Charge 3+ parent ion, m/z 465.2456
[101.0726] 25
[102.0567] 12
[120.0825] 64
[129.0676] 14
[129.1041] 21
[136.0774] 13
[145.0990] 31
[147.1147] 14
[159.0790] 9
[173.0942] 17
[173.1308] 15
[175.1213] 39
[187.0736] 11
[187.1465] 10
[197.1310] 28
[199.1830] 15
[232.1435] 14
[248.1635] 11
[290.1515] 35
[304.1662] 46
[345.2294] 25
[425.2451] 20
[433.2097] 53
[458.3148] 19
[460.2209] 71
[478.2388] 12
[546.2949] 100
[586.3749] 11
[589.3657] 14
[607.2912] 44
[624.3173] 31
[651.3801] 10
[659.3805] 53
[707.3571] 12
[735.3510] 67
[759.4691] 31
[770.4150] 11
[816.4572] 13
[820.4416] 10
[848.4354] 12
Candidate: SRTDFQILEER (very strong, 99%)
Monoisotopic mass: 1392.6997 Da | Mass error: +10.9 ppm | Matched intensity: 58% | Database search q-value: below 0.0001
Annotation:
Imm-Q: 101.07
Imm-E: 102.06
Imm-F: 120.08
y1: 175.12
y2: 304.17
y3: 433.21
b4: 460.22
y4: 546.29
b5: 607.29
y5: 659.38
a6: 707.36
b6: 735.35
y6-NH3: 770.42
a7: 820.44
b7: 848.44

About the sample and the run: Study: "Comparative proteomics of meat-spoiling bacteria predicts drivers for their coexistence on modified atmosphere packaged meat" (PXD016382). Conditions of this sample: material: bacterial cells; medium: meat simulation medium; time: exponential growth phase. The sample was digested using trypsin. MS instrument: Q Exactive HF-X | fragmentation: HCD.